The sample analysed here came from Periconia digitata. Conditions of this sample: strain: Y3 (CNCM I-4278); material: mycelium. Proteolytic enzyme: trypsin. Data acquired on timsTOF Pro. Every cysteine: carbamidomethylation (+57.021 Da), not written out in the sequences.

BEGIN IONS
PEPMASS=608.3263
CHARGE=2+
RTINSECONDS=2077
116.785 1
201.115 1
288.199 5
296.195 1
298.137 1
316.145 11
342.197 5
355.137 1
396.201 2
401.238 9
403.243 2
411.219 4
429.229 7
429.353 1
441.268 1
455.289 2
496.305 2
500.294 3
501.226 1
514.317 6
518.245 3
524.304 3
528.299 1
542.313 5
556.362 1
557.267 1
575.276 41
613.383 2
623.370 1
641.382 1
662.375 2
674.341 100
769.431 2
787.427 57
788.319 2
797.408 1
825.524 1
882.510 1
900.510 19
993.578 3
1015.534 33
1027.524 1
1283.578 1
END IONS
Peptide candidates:
#1 SLDLLVGDDLR (0.99)
Modified residues: none | Calculated mass: 1214.6507 Da | Precursor error: -10.4 ppm | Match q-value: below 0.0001 | Protein match: RBR-type E3 ubiquitin transferase (PDIGIT_LOCUS8284, A0A9W4UFW8) | Precursor neutral mass: 1214.638 Da | Order taken from the database: S1-L2, L10-R11
Fragment assignments: y6+ (674.341), y7+ (787.427), y5+ (575.276), y9+ (1015.534), y8+ (900.510), b3+ (316.145), a4+ (401.238), b4+ (429.229), a5+ (514.317), int LDL (342.197), b5+ (542.313), y2+ (288.199), b4-H2O+ (411.219), y4+ (518.245), b5-H2O+ (524.304), a6+ (613.383), y5-H2O+ (557.267), b3-H2O+ (298.137), b6-H2O+ (623.370), int DLLV (441.268), y8-H2O+ (882.510), y4-NH3+ (501.226), b6+ (641.382)